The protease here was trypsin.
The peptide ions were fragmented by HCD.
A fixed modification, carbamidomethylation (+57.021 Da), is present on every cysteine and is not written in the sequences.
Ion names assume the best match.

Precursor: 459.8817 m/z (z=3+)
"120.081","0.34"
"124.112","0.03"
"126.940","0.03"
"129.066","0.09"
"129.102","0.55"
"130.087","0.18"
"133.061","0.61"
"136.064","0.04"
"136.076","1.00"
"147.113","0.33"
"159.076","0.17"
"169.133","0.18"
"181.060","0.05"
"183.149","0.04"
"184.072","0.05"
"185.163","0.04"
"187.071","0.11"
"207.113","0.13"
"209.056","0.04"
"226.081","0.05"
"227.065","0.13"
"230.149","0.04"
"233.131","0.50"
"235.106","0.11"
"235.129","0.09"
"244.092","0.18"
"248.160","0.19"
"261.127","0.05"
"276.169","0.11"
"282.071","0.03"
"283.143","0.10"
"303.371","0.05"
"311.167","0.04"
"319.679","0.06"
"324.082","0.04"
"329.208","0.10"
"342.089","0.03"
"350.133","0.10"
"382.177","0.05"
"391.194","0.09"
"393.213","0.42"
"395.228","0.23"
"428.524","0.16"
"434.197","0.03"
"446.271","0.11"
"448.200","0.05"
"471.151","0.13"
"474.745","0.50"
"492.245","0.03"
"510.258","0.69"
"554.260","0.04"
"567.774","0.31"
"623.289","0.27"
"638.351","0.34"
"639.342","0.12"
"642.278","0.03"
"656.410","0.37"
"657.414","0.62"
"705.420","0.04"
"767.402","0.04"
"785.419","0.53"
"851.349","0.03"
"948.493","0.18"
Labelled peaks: 147.113 = y1 +K, 248.160 = y2 +T, 395.228 = y3 +F, 510.258 = y4 +D, 638.351 = y5 +K, 319.679 = y5^2+, 785.419 = y6 +F, 393.213 = y6^2+, 474.745 = y7^2+ +Y, 567.774 = y9^2+ +DA, 244.092 = b2 +DQ, 129.102 = y1-H2O, 130.087 = y1-NH3, 230.149 = y2-H2O, 492.245 = y4-H2O, 311.167 = y5-NH3^2+, 767.402 = y6-H2O, 623.289 = y10-NH3^2+, 226.081 = b2-H2O, 227.065 = b2-NH3, 851.349 = b7-NH3, 159.076 = internal-DA-CO, 187.071 = internal-DA, 207.113 = internal-AY-CO, 235.106 = internal-AY, 276.169 = internal-FK, 350.133 = internal-DAY, 382.177 = internal-AYF, 391.194 = internal-FKD, 554.260 = internal-YFKD, 120.081 = immonium F, 136.076 = immonium Y
First choice: DQDAYFKDFTK, probability 0.99
Elemental formula: C63H88N14O21; Mass error: -1.1 ppm; Matched intensity: 65%; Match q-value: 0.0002; Precursor neutral mass: 1376.623 Da; Order taken from the database: D1-Q2, D3-A4